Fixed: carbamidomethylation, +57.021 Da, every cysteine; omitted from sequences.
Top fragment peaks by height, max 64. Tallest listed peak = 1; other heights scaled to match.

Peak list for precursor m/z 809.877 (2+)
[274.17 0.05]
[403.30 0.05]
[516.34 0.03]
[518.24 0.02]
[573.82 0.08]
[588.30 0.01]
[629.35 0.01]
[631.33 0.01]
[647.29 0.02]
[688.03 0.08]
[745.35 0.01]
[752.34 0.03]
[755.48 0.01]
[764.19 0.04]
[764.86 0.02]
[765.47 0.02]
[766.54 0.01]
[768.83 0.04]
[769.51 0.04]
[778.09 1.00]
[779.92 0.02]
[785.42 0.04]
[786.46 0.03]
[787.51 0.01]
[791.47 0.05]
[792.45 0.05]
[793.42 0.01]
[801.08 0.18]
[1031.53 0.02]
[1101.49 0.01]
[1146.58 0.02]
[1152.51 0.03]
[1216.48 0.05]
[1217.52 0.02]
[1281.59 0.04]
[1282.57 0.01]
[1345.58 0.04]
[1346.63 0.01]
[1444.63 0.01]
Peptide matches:
* M(ox)PLDDLDREDEVR | high
Chemical formula: C65H107N19O27S
Share of listed intensity explained: 32%
Order not shown by the fragments: M1-P2, L3-D4, L6-R8
Fragment assignments: 274.17 (y2), 403.30 (y3), 518.24 (y4), 647.29 (y5), 1031.53 (y8), 516.34 (y8 2+), 1146.58 (y9), 573.82 (y9 2+), 688.03 (y11 2+), 1101.49 (b9), 1216.48 (b10), 1345.58 (b11), 1444.63 (b12), 785.42 (y6-H2O), 801.08 (prec-H2O 2+), 1217.52 (b10 M+1), 1346.63 (b11 M+1)

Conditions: The spectra come from Orbitrap Fusion ETD, and fragmentation was by CID. Fragment masses are of low resolution, good to about 0.5 m/z. Source: synthetic peptides.